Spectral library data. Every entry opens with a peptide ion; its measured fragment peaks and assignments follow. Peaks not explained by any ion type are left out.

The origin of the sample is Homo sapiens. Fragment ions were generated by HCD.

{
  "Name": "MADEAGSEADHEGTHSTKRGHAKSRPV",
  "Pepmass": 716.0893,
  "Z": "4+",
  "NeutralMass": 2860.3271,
  "mass_to_charge": [201.087,203.085,217.082,245.077,316.114,318.112,387.151,419.157,447.155,518.193,629.003,662.390,665.568,667.347,683.330,683.583,691.025,711.590,711.837,730.915,734.037,763.049,781.441,782.057,805.736,809.950,848.750,874.472,887.092,910.771,942.998,1000.516,1036.031,1100.558,1172.577,1208.101],
  "RelativeIntensity": [2.1,26.3,4.4,11.3,17.0,22.0,6.8,4.7,11.9,2.0,17.8,7.4,5.5,4.6,2.0,3.4,13.6,2.2,3.9,5.3,6.1,20.1,2.2,96.6,75.7,17.1,29.9,9.7,100.0,54.5,18.7,9.7,9.0,4.1,6.6,2.0],
  "label": ["int. EA","b2","int. SE","int. DE","int. ADE","b3","int. ADEA","a4","b4","b5","y17³⁺","y12²⁺","y25⁴⁺","y18³⁺","y26⁴⁺","y26⁴⁺ 13C","y19³⁺","parent-H2O⁴⁺","parent-NH3⁴⁺","y13²⁺","y20³⁺","y21³⁺","y14²⁺","y22³⁺","y23³⁺","y15²⁺","y24³⁺","y16²⁺","y25³⁺","y26³⁺","y17²⁺","y18²⁺","y19²⁺","y20²⁺","y22²⁺","y23²⁺"]
}
Chance of being right: 0.99

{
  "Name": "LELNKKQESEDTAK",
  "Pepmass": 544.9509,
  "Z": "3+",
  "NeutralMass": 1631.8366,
  "mass_to_charge": [129.102,130.086,147.112,199.071,200.139,201.123,215.139,217.082,218.150,228.134,243.132,258.108,319.198,327.128,345.140,416.213,434.225,464.244,509.239,518.252,563.269,582.298,630.810,639.318,650.300,657.821,686.858,687.348,695.862,751.372,751.878,760.381,779.339,889.390,890.376,907.398,1017.486,1035.493,1163.586],
  "RelativeIntensity": [61.0,17.7,22.3,21.0,7.0,20.1,100.0,16.4,15.1,7.8,50.6,6.7,39.1,7.7,8.3,4.2,16.4,9.0,11.1,4.0,4.1,19.5,8.6,20.1,27.6,8.1,9.7,17.2,61.9,13.4,16.4,21.8,24.2,11.5,22.4,19.0,7.1,34.5,4.2],
  "label": ["y1-H2O","y1-NH3","y1","int. ES-H2O","y2-H2O","y2-NH3","a2","int. ES","y2","int. LN","b2","int. QE","y3","int. QES-H2O","int. QES","y4-H2O","y4","y12³⁺","y9-H2O²⁺","y9²⁺","y5","y10²⁺","y11-NH3²⁺","y11²⁺","y6","b11²⁺","y12-H2O²⁺","y12-NH3²⁺","y12²⁺","y13-H2O²⁺","y13-NH3²⁺","y13²⁺","y7","y8-H2O","y8-NH3","y8","y9-H2O","y9","y10"]
}
Chance of being right: 0.99

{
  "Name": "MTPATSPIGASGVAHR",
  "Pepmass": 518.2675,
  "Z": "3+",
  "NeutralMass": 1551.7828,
  "mass_to_charge": [175.118,205.100,233.094,268.163,270.143,312.176,313.671,357.177,383.212,454.228,482.284,482.768,539.301,576.803,626.334,660.858,661.360,697.374,754.392,867.476,964.526],
  "RelativeIntensity": [45.8,53.5,31.7,8.5,10.3,12.7,22.8,31.9,63.1,27.9,11.5,31.9,53.9,8.0,65.2,9.5,12.4,13.2,100.0,8.2,58.2],
  "label": ["y1","a2","b2","int. PIG","int. TPA","y2","y6²⁺","int. PATS","y3","int. PATSP","y4","y10²⁺","y5","y12²⁺","y6","y14²⁺","y14²⁺ 13C","y7","y8","y9","y10"]
}
Chance of being right: 0.99

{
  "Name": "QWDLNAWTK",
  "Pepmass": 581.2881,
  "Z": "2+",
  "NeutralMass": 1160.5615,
  "mass_to_charge": [84.045,84.081,86.097,88.040,129.102,130.086,147.113,159.092,186.088,201.123,228.135,229.119,230.149,248.160,258.124,270.124,288.135,298.118,299.171,343.160,372.165,413.145,414.200,434.240,473.214,487.267,505.277,526.228,602.296,619.319,640.273,711.308,715.377,732.402,829.421,830.400,847.429],
  "RelativeIntensity": [2.5,8.4,100.0,10.5,12.2,12.7,31.9,19.2,3.9,18.7,4.7,7.4,9.1,56.5,3.5,67.6,2.1,55.7,4.6,7.5,8.5,50.2,5.8,37.6,6.6,1.8,46.4,8.0,18.7,93.2,4.2,26.8,4.4,35.4,1.7,11.7,47.4],
  "label": ["immonium Q-NH3","immonium K-NH3","immonium L/I","immonium D","y1-H2O","y1-NH3","y1","immonium W","int. NA","int. DL-CO","int. LN","int. DL","y2-H2O","y2","int. AW","int. WT-H2O","int. WT","b2-NH3","int. LNA","int. DLN","int. NAW","b3-NH3","int. DLNA","y3","int. NAWT","y4-H2O","y4","b4-NH3","y5-NH3","y5","b5-NH3","b6-NH3","y6-NH3","y6","y7-H2O","y7-NH3","y7"]
}
Chance of being right: 0.99

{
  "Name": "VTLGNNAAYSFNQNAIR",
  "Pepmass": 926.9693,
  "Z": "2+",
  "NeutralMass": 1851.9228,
  "mass_to_charge": [101.072,120.081,136.076,171.113,173.129,175.119,183.113,201.124,285.156,288.202,296.198,359.240,473.282,582.289,601.342,653.326,715.383,862.456,918.467,949.486,1112.548,1183.586,1254.624,1368.669,1482.705,1539.722],
  "RelativeIntensity": [13.3,18.9,14.6,6.4,13.5,39.5,12.4,24.9,7.2,12.3,7.1,7.5,14.4,12.4,7.4,12.6,27.9,31.8,6.1,97.5,100.0,93.0,54.4,33.0,5.7,21.9],
  "label": ["immonium Q","immonium F","immonium Y","int. LG","a2","y1","b2-H2O","b2","int. LGN","y2","b3-H2O","y3","y4","b6-NH3","y5","b7-NH3","y6","y7","parent-NH3²⁺","y8","y9","y10","y11","y12","y13","y14"]
}
Chance of being right: 0.99

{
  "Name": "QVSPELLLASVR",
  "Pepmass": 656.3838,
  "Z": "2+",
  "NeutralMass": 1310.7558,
  "mass_to_charge": [101.071,102.055,157.097,158.092,175.118,185.091,187.107,199.107,199.180,200.139,210.123,211.108,227.102,227.175,228.133,274.187,296.123,297.155,298.137,314.134,315.166,340.186,361.219,395.192,427.216,432.256,453.269,490.299,499.304,524.233,545.339,637.313,647.378,658.423,771.506,882.536,900.546,997.601,1066.615,1084.633,1183.696],
  "RelativeIntensity": [8.3,3.8,6.2,3.2,18.1,6.5,4.3,11.9,4.0,81.9,30.8,14.5,42.1,4.3,29.5,2.9,3.0,36.3,13.7,15.8,12.5,24.7,11.9,3.9,5.9,24.9,6.9,4.2,9.6,10.8,45.2,3.0,29.3,44.9,36.5,4.1,15.8,79.2,4.5,100.0,4.4],
  "label": ["a1","immonium E","int. SP-CO","y1-NH3","y1","int. SP","int. VS","int. PE-CO","int. LL-CO","a2","b2-H2O","b2-NH3","int. PE","int. LL","b2","y2","int. SPE-H2O","b3-H2O","b3-NH3","int. SPE","b3","int. PEL","y3","b4-NH3","int. SPEL","y4","int. PELL","y9-H2O²⁺","y9²⁺","b5-NH3","y5","b6-NH3","parent-H2O²⁺","y6","y7","y8-H2O","y8","y9","y10-H2O","y10","y11"]
}
Chance of being right: 0.99